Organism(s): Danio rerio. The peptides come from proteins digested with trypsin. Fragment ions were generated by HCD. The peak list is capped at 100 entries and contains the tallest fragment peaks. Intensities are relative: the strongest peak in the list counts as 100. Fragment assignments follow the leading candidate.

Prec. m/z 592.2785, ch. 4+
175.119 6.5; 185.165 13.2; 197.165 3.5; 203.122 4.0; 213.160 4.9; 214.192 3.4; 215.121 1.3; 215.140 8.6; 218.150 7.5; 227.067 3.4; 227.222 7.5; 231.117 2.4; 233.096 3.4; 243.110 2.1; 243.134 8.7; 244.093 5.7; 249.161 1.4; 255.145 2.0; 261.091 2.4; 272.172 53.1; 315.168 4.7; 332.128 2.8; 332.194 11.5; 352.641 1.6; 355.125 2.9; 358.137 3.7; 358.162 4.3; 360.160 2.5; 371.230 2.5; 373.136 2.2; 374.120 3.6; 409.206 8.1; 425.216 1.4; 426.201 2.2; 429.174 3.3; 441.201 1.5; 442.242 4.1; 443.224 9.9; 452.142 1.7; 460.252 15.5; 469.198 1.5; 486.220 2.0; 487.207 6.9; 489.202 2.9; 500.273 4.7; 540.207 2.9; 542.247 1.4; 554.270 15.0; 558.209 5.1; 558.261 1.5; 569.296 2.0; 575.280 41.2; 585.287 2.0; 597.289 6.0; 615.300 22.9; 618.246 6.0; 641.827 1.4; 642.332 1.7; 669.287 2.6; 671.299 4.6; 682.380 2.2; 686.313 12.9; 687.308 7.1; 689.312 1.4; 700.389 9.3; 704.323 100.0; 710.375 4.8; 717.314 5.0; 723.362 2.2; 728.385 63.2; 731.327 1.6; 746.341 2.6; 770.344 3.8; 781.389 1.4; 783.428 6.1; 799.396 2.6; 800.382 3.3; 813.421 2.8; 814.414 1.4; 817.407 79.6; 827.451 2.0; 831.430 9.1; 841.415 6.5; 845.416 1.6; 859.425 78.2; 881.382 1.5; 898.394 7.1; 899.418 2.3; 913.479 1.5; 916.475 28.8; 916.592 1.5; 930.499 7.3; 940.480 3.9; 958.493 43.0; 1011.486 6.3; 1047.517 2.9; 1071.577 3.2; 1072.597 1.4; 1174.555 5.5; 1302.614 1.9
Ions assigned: y1 +R at 175.119 | y2 +P at 272.172 | y6 at 728.385 | y10++ at 585.287 | y11++ +I at 641.827 | y12++ +Y at 723.362 | b2 +ME at 261.091 | b3 +A at 332.128 | y2-NH3 at 255.145 | y6-H2O at 710.375 | a2 at 233.096 | y11++ 13C at 642.332
Peptide call: MEAMTSAAQYIQTDPANRDPR
How sure: 90%
Modifications: none | Elemental formula: C97H156N30O35S2 | Share of listed intensity explained: 16% | Residues the ladder does not order: M1-E2, M4-Q9, Q12-P15, A16-D19
Likely interfering peptide: KIEEDLMVIEDQNAK/3 at m/z 592.30, with y2 at 218.150 | y3 at 332.194 | b3 at 371.230 | y4 at 460.252 | b4 at 500.273 | y5 at 575.280 | b5 at 615.300 | y6 at 704.323 | y7 at 817.407 | b7 at 859.425 | y8 at 916.475 | b8 at 958.493 | y9 at 1047.517 | b9 at 1071.577